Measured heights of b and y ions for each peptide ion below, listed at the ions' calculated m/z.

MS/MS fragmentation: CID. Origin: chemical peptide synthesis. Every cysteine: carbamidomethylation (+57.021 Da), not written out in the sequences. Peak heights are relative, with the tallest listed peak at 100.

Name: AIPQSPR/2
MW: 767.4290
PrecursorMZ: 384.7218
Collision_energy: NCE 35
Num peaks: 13
175.12 1 y1
185.13 8 b2
272.17 1 y2
282.18 1 b3
292.66 100 y5(2+)
349.20 1 y6(2+)
359.20 1 y3
410.24 1 b4
487.26 1 y4
497.27 1 b5
584.32 24 y5
594.32 1 b6
697.40 1 y6

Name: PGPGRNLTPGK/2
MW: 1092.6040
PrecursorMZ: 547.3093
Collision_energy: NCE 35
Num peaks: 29
155.08 1 b2
204.13 11 y2
233.13 1 b5(2+)
252.13 1 b3
258.16 1 y5(2+)
290.15 1 b6(2+)
301.19 100 y3
309.16 1 b4
315.18 1 y6(2+)
346.70 1 b7(2+)
393.24 1 y7(2+)
402.23 10 y4
421.75 1 y8(2+)
445.75 5 b9(2+)
465.26 7 b5
470.27 44 y9(2+)
474.26 12 b10(2+)
498.78 23 y10(2+)
515.32 4 y5
579.30 3 b6
629.36 2 y6
692.38 17 b7
785.46 1 y7
793.43 48 b8
842.48 1 y8
890.48 1 b9
939.54 4 y9
947.51 7 b10
996.56 3 y10

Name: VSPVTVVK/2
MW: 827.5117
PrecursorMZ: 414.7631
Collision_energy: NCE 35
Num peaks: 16
147.11 1 y1
187.11 19 b2
246.18 1 y2
273.19 1 y5(2+)
284.16 1 b3
321.71 100 y6(2+)
345.25 1 y3
365.23 2 y7(2+)
383.23 1 b4
446.30 1 y4
484.28 1 b5
545.37 1 y5
583.34 1 b6
642.42 58 y6
682.41 1 b7
729.45 2 y7

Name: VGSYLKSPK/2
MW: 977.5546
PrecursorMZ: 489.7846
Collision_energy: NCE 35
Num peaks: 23
147.11 4 y1
157.10 7 b2
230.15 1 y4(2+)
244.13 29 b3
244.17 29 y2
286.69 1 y5(2+)
324.69 1 b6(2+)
331.20 56 y3
368.21 11 b7(2+)
368.22 11 y6(2+)
407.19 5 b4
411.74 100 y7(2+)
416.73 1 b8(2+)
440.25 88 y8(2+)
459.29 31 y4
520.28 22 b5
572.38 43 y5
648.37 20 b6
735.40 44 b7
735.44 44 y6
822.47 28 y7
832.46 9 b8
879.49 28 y8

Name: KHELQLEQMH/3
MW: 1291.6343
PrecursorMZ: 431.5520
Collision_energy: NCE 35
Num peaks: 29
156.08 39 y1
198.11 1 b3(2+)
208.09 2 y3(2+)
254.65 12 b4(2+)
266.16 7 b2
272.61 3 y4(2+)
287.12 27 y2
318.68 20 b5(2+)
329.15 22 y5(2+)
375.22 56 b6(2+)
393.18 13 y6(2+)
395.20 21 b3
415.18 30 y3
439.74 7 b7(2+)
449.73 8 y7(2+)
503.77 31 b8(2+)
508.29 36 b4
514.25 8 y8(2+)
544.22 82 y4
569.29 29 b9(2+)
582.78 19 y9(2+)
636.35 20 b5
657.30 100 y5
749.43 5 b6
785.36 4 y6
878.47 2 b7
898.45 1 y7
1006.53 3 b8
1027.49 1 y8

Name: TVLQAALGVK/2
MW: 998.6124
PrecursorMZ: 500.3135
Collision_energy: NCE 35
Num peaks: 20
147.11 3 y1
201.12 25 b2
244.17 1 y5(2+)
246.18 1 y2
303.20 9 y3
314.21 7 b3
400.26 53 y8(2+)
416.29 5 y4
442.27 6 b4
449.79 1 y9(2+)
487.32 9 y5
513.30 2 b5
558.36 21 y6
584.34 2 b6
686.42 26 y7
697.42 6 b7
754.45 2 b8
799.50 100 y8
853.51 23 b9
898.57 1 y9

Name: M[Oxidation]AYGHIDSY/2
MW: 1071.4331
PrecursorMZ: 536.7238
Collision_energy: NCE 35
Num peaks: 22
182.08 59 y1
219.08 34 b2
269.11 54 y2
288.62 1 b5(2+)
345.16 2 b6(2+)
346.16 1 y6(2+)
382.14 42 b3
384.14 12 y3
402.67 19 b7(2+)
427.69 10 y7(2+)
439.16 7 b4
446.19 95 b8(2+)
463.21 4 y8(2+)
497.22 12 y4
576.22 17 b5
634.28 5 y5
689.31 39 b6
691.30 67 y6
804.33 81 b7
854.37 100 y7
891.37 77 b8
925.41 11 y8

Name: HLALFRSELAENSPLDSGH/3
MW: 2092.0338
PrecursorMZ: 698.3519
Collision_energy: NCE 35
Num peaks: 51
208.08 1 y4(2+)
213.10 1 y2
218.14 1 b4(2+)
251.15 13 b2
300.13 9 y3
313.15 1 y6(2+)
322.19 2 b3
369.72 1 b6(2+)
413.24 1 b7(2+)
415.16 3 y4
435.27 2 b4
477.76 2 b8(2+)
478.21 2 y9(2+)
513.73 2 y10(2+)
528.24 2 y5
534.30 5 b9(2+)
569.82 5 b10(2+)
570.27 6 y11(2+)
582.34 2 b5
625.29 16 y6
634.34 9 b11(2+)
634.79 13 y12(2+)
678.31 3 y13(2+)
691.36 6 b12(2+)
712.33 6 y7
734.88 14 b13(2+)
738.44 1 b6
756.36 2 y14(2+)
825.47 1 b7
826.37 8 y8
829.89 8 y15(2+)
839.95 2 b15(2+)
886.43 16 y16(2+)
897.46 20 b16(2+)
921.95 100 y17(2+)
940.98 2 b17(2+)
954.52 2 b8
955.41 6 y9
969.49 15 b18(2+)
978.49 27 y18(2+)
1026.45 3 y10
1067.60 2 b9
1138.64 2 b10
1139.53 3 y11
1267.68 1 b11
1268.58 1 y12
1355.61 1 y13
1381.72 1 b12
1468.75 1 b13
1511.71 1 y14
1658.78 1 y15

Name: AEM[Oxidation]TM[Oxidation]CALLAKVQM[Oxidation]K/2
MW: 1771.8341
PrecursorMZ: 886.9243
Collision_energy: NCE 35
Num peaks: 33
294.15 9 y2
417.25 1 y7(2+)
422.21 13 y3
449.17 5 b4
473.79 1 y8(2+)
509.31 3 y9(2+)
521.28 49 y4
589.33 1 y10(2+)
596.21 9 b5
649.37 74 y5
662.84 4 y11(2+)
676.32 9 b12(2+)
713.37 23 y12(2+)
720.41 84 y6
740.35 14 b13(2+)
756.24 7 b6
786.88 45 y13(2+)
813.87 44 b14(2+)
827.27 22 b7
833.49 100 y7
851.41 29 y14(2+)
940.36 19 b8
946.58 37 y8
1017.61 24 y9
1053.44 36 b9
1124.48 56 b10
1177.64 34 y10
1252.57 11 b11
1324.68 10 y11
1351.64 46 b12
1425.73 6 y12
1479.70 24 b13
1572.76 1 y13

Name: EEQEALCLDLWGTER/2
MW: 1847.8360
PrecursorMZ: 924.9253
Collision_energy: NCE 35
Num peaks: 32
304.16 3 y2
387.15 3 b3
405.21 6 y3
438.71 1 y7(2+)
462.23 45 y4
516.19 4 b4
575.27 2 y9(2+)
587.23 9 b5
631.81 1 y10(2+)
648.31 45 y5
667.33 3 y11(2+)
700.31 20 b6
731.85 6 y12(2+)
761.39 23 y6
795.88 14 y13(2+)
860.35 23 b7
860.40 23 y14(2+)
876.42 54 y7
973.43 19 b8
989.51 41 y8
1088.46 16 b9
1149.54 100 y9
1201.54 22 b10
1262.62 48 y10
1333.66 23 y11
1387.62 38 b11
1444.64 8 b12
1462.70 9 y12
1545.69 5 b13
1590.76 1 y13
1674.73 7 b14
1719.80 1 y14

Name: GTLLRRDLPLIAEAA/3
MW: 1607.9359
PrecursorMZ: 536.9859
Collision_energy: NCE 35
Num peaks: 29
159.08 1 b2
161.09 1 y2
271.18 1 b5(2+)
272.16 1 b3
290.13 1 y3
349.23 1 b6(2+)
361.17 1 y4
385.24 1 b4
406.74 1 b7(2+)
463.28 1 b8(2+)
474.26 2 y5
511.81 1 b9(2+)
541.35 1 b5
568.35 1 b10(2+)
587.34 1 y6
612.86 1 y11(2+)
624.89 6 b11(2+)
660.41 7 b12(2+)
669.40 1 y12(2+)
684.39 1 y7
697.45 1 b6
724.93 34 b13(2+)
760.45 100 b14(2+)
776.46 1 y14(2+)
797.48 1 y8
812.47 1 b7
912.50 1 y9
925.56 1 b8
1135.69 1 b10

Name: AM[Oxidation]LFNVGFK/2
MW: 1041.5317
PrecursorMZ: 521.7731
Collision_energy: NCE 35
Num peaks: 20
147.11 1 y1
219.08 19 b2
225.64 1 y4(2+)
282.66 1 y5(2+)
294.18 3 y2
332.16 14 b3
351.20 10 y3
356.19 1 y6(2+)
412.74 2 y7(2+)
450.27 4 y4
479.23 4 b4
486.25 12 y8(2+)
564.31 13 y5
593.28 2 b5
692.34 5 b6
711.38 49 y6
749.37 2 b7
824.47 100 y7
896.43 3 b8
971.50 1 y8

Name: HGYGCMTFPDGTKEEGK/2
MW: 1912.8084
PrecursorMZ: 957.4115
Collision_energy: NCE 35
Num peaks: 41
333.18 11 y3
358.15 23 b3
415.17 1 b4
432.21 8 y8(2+)
462.22 6 y4
477.68 3 b8(2+)
526.21 18 b9(2+)
554.27 2 y10(2+)
575.20 12 b5
583.72 5 b10(2+)
590.31 23 y5
612.23 14 b11(2+)
662.76 3 b12(2+)
670.31 9 y12(2+)
691.36 11 y6
706.24 25 b6
748.38 100 y7
750.33 26 y13(2+)
791.33 17 b14(2+)
807.29 32 b7
855.85 45 b15(2+)
860.37 30 y15(2+)
863.41 22 y8
884.36 30 b16(2+)
888.88 55 y16(2+)
960.46 9 y9
1051.41 4 b9
1107.53 21 y10
1166.44 96 b10
1208.58 28 y11
1223.46 4 b11
1324.51 5 b12
1339.62 13 y12
1452.60 15 b13
1499.65 7 y13
1556.67 29 y14
1581.65 3 b14
1710.69 3 b15
1719.74 24 y15
1767.71 5 b16
1776.76 4 y16